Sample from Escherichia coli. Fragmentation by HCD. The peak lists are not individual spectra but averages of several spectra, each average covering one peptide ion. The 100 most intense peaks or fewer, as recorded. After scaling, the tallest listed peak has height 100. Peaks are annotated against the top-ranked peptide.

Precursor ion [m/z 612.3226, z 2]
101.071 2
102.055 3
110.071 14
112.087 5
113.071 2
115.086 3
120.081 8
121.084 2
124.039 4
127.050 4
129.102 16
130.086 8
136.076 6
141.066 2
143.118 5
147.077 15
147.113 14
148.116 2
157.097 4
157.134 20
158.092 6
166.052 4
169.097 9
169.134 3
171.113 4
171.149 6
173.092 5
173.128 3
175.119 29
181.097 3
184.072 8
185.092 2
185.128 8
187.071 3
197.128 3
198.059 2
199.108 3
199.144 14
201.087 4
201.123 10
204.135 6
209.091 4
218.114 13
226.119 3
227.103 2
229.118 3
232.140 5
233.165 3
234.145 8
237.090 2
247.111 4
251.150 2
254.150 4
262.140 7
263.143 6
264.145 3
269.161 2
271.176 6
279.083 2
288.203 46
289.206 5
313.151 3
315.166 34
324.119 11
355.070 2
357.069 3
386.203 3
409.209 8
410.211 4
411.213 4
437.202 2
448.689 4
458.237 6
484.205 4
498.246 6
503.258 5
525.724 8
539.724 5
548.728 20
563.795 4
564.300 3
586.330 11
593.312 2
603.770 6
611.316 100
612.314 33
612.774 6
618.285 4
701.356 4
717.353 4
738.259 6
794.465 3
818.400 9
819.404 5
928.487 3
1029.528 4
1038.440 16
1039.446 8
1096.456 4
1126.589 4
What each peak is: 175.119 -> y1; 232.140 -> y2; 458.237 -> y4; 586.330 -> y5; 701.356 -> y6; 928.487 -> y8; 1029.528 -> y9; 1126.589 -> y10; 563.795 -> y10++; 158.092 -> y1-NH3; 612.314 -> precursor++; 102.055 -> imm. E; 112.087 -> imm. R-NH3; 564.300 -> y10++ 13C
Possible peptides: {"PPTNLDKPEGR": "fairly high, 90%"}
Intensity explained: 15%
Bond coverage: 8 of 10
Source protein: Bifunctional polyhydroxybutyrate synthase / ABC transporter periplasmic binding protein (ydcS, P76108)
Location: 25-35
Organism: Escherichia coli
Order not fixed by the main ion series: N4-L5, P8-E9